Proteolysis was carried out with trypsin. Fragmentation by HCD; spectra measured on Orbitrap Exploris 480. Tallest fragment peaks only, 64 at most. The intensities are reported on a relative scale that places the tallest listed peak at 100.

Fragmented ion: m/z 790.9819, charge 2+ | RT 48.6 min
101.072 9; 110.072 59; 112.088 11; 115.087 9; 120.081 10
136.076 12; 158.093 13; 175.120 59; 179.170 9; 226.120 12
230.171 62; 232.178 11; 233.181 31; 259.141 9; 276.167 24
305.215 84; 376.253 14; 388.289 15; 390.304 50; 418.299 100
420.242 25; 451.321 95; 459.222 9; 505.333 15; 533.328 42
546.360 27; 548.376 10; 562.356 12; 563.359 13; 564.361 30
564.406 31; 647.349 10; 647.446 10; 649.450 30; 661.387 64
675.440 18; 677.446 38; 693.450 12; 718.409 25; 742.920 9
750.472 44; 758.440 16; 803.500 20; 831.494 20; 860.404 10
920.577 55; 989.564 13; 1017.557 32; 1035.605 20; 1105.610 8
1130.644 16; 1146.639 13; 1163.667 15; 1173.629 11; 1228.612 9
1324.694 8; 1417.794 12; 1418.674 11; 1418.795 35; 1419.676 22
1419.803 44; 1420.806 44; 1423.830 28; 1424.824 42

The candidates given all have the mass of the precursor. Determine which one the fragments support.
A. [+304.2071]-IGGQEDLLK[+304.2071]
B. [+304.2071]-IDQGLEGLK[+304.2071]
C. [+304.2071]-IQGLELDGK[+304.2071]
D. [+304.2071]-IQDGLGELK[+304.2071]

D fits best.

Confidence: 0.99
Assigned peaks: 101.072 imm. Q, 305.215 whole tag, 390.304 a(1)+, 418.299 b(1)+, 451.321 y(1)+, 546.360 b(2)+, 564.406 y(2)+, 661.387 b(3)+, 675.440 y(3)-H2O+, 693.450 y(3)+, 718.409 b(4)+, 750.472 y(4)+, 803.500 a(5)+, 831.494 b(5)+, 920.577 y(6)+, 989.564 a(7)+, 1017.557 b(7)+, 1035.605 y(7)+, 1130.644 b(8)+, 1146.639 y(8)-NH3+, 1163.667 y(8)+